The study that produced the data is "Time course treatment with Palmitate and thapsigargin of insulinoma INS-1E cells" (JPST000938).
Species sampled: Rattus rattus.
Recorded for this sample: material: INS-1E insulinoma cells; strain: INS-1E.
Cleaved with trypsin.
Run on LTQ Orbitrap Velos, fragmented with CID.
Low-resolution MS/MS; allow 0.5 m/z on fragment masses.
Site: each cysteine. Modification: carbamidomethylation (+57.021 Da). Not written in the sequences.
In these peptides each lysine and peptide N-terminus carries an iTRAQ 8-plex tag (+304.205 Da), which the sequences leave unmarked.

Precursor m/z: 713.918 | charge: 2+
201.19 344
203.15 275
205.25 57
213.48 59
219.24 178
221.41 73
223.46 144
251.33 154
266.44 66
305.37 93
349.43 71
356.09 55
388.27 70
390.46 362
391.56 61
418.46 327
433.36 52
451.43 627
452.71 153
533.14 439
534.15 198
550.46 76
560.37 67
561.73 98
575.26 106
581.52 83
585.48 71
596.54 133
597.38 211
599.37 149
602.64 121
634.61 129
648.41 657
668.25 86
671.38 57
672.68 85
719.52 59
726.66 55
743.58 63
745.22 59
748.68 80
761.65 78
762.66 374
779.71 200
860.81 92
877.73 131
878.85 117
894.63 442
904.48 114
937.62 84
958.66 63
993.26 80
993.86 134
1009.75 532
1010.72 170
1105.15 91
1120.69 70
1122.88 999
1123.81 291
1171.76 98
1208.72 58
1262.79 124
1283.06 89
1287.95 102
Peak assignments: y1 +K = 451.43, y2 +V = 550.46, y4 +QT = 779.71, y5 +D = 894.63, y6 +D = 1009.75, b1 +I = 418.46, b3 +DD = 648.41, y1-H2O = 433.36, y3-NH3 = 634.61, y4-H2O = 761.65, b6-H2O = 958.66, a1 = 390.46, b5 or y5-NH3 = 877.73, y6 isotope = 1010.72
Likeliest peptide: IDDQTVK (confidence 0.90)
Mods: only the fixed ones
Formula: C48[13C]14H107N15[15N]2O20
Monoisotopic mass: 1425.8289 Da
Share of listed intensity explained: 35%
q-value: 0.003
Protein match: Ubiquitin carboxyl-terminal hydrolase 10 (Usp10, Q3KR59)
Location: 761-767
Order taken from the database: Q4-T5